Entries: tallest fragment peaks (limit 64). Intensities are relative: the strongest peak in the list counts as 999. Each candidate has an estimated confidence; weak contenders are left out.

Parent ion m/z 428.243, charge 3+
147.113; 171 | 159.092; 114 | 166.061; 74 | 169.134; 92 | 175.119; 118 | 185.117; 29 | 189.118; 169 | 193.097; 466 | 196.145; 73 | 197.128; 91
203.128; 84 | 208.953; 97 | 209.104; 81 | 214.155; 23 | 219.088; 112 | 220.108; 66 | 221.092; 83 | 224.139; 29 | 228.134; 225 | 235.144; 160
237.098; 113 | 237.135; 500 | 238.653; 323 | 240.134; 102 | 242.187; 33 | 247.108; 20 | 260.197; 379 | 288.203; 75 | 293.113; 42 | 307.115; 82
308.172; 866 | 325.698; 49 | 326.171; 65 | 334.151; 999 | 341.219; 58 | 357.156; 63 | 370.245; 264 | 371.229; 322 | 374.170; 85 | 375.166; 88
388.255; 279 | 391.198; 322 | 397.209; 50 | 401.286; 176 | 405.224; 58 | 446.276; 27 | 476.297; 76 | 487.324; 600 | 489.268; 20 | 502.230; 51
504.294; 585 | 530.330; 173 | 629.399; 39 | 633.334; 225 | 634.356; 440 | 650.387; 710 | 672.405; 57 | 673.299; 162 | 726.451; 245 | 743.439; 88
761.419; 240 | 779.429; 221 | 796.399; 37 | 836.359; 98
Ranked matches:
1. VHAPVEYVQIK: very strong
Mods: none
Formula: C60H95N15O16
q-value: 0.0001
Neutral mass: 1281.707 Da
Residues the ladder does not order: V1-H2
Peak assignments:
147.113: y1
169.134: int(PV-CO)
197.128: int(PV)
209.104: int(HA)
228.134: int(VQ)
237.135: b2
242.187: y2-H2O
260.197: y2
293.113: int(EY)
308.172: b3
325.698: y5 2+
326.171: int(PVE)
341.219: int(VQI)
370.245: y3-H2O
371.229: y3-NH3
388.255: y3
391.198: int(YVQ)
397.209: int(APVE)
405.224: b4
476.297: a5
487.324: y4
504.294: b5
633.334: b6
650.387: y5
761.419: y6-H2O
779.429: y6
796.399: b7

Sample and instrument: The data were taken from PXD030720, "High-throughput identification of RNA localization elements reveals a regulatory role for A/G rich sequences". The specimen is from Mus musculus. The study identifies RNA sequence elements in mouse 3′ UTRs that direct transcripts to neurites, using a massively parallel reporter assay in neuronal cell lines. Proteins binding the identified localization elements were found by pull-down with desthiobiotinylated RNA probes from lysates of differentiated CAD or N2a cells, followed by LC-MS/MS. Recorded for this sample: material: RNA pull-down eluate from differentiated neuronal cell lysate; extract: desthiobiotinylated RNA affinity purification. Proteolysis: trypsin. The measurements were made on Q Exactive HF. Charge deconvolution was applied to those fragments whose charge was readable.